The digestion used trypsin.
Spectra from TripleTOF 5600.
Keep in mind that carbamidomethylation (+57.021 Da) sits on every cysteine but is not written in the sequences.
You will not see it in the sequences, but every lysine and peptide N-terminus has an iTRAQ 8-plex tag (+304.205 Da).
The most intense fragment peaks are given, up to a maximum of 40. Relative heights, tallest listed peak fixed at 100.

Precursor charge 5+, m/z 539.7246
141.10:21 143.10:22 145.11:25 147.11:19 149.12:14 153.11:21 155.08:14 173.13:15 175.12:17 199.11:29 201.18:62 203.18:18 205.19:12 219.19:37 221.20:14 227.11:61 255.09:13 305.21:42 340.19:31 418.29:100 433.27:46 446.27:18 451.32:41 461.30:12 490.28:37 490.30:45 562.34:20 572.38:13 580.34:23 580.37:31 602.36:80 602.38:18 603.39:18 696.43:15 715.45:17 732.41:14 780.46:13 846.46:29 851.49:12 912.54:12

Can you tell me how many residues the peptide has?
It has 16 residues.

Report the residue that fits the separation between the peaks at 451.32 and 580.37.
With a residue mass of 129.04, glutamate (E) matches the gap of 129.05.

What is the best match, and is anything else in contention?
QGLENLKPELLASIEK 99%

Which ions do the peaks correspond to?
305.21: intact tag | 340.19: int. PEL | 433.27: b1 | 451.32: y1 | 490.30: b2 | 562.34: y2-H2O | 580.37: y2 | 696.43: b7²⁺ | 732.41: b4 | 780.46: y4 | 846.46: b5

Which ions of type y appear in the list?
y1, y2 and y4.